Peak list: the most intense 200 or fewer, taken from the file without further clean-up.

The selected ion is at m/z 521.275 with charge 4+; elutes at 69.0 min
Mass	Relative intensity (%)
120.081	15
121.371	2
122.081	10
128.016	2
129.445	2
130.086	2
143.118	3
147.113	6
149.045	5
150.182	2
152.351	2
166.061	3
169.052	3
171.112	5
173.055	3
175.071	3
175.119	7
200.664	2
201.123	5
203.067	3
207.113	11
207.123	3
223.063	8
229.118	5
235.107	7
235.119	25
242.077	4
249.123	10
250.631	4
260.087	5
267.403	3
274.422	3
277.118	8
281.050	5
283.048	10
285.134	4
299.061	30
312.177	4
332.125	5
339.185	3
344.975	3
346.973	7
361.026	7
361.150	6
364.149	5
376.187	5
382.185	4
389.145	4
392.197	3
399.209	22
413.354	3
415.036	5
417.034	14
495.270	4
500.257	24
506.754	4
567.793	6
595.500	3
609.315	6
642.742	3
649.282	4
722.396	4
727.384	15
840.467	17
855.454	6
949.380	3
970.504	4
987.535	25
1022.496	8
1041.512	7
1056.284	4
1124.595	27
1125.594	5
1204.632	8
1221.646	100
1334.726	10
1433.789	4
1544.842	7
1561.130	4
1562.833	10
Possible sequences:
  IGDSFEVIPHFLNITSHR - 99%
Modifications: none; Formula: C95H144N26O27; Matched intensity: 67%; Order not fixed by the main ion series: I1-G2, D3-S4, N13-I14
Identified fragments: 120.08 -> imm(F); 143.12 -> a2; 171.11 -> b2; 173.06 -> int(GD); 175.07 -> int(DS-28); 175.12 -> y1; 201.12 -> int(EV-28); 203.07 -> int(DS); 207.11 -> int(SF-28); 207.12 -> int(PH-28); 229.12 -> int(EV); 235.11 -> int(SF); 235.12 -> int(PH); 242.08 -> int(GDS-18); 249.12 -> int(FE-28); 250.63 -> y4(2+); 260.09 -> int(GDS); 277.12 -> int(FE); 285.13 -> int(HF); 312.18 -> y2; 364.15 -> int(SFE); 376.19 -> int(FEV); 382.19 -> y3-17; 399.21 -> y3; 495.27 -> int(IPHF); 500.26 -> y4; 609.32 -> int(PHFLN); 649.28 -> b6; 722.40 -> int(PHFLNI); 727.38 -> y6; 840.47 -> y7; 855.45 -> y14(2+); 970.50 -> y8-17; 987.54 -> y8; 1124.60 -> y9; 1125.59 -> y9 13C; 1221.65 -> y10; 1334.73 -> y11; 1433.79 -> y12; 1544.84 -> y13-18; 1562.83 -> y13

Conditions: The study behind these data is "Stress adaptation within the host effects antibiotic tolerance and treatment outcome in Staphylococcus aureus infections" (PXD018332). Organism of origin: Staphylococcus aureus. The study asks how host-mediated stress (acidic pH, neutrophils, murine abscesses) and antibiotic treatment promote antibiotic-tolerant persisters in Staphylococcus aureus. Proteomics of insoluble protein fractions was used to link protein aggregation with dormancy and regrowth. Sample conditions: extract: insoluble protein fraction, trypsin digest. The protease here was trypsin. Measured on Q Exactive.